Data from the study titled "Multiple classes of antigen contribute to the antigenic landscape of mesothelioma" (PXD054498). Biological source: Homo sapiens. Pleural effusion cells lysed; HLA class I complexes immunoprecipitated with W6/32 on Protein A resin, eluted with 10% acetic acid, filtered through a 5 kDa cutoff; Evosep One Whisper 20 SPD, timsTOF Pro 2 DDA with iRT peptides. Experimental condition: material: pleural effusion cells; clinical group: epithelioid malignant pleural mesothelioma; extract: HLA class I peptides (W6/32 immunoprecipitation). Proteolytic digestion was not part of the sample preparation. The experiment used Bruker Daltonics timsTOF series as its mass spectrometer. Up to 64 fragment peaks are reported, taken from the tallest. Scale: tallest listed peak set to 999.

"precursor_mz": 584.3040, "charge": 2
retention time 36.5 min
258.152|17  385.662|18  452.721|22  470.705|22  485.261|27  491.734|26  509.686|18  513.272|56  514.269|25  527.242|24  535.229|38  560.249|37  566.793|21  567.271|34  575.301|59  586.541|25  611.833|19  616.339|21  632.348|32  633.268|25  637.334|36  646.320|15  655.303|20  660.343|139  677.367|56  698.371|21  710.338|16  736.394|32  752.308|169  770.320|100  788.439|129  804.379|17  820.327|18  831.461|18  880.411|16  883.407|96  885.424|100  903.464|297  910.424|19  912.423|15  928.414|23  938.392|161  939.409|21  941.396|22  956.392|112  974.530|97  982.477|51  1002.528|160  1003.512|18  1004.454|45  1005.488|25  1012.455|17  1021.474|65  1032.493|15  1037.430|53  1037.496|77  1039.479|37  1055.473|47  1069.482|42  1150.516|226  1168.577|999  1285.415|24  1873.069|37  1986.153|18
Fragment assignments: b4 = 513.272, b5 +F = 660.343, b6 +K = 788.439, b7 +D = 903.464, b8 +V = 1002.528, y5-H2O = 637.334, a2 = 258.152, a5 = 632.348, a8 = 974.530, p-H2O++ = 575.301, b4 13C = 514.269
Sequence: ERNIFKDVF (99%)
Modifications: none; Calculated monoisotopic mass: 1166.6084 Da; Precursor error: -12.8 ppm; Share of listed intensity explained: 24%; Backbone bonds with an ion: 5 of 8; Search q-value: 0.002; Organism: Homo sapiens; Measured neutral mass: 1166.593 Da; Order taken from the database: E1-I4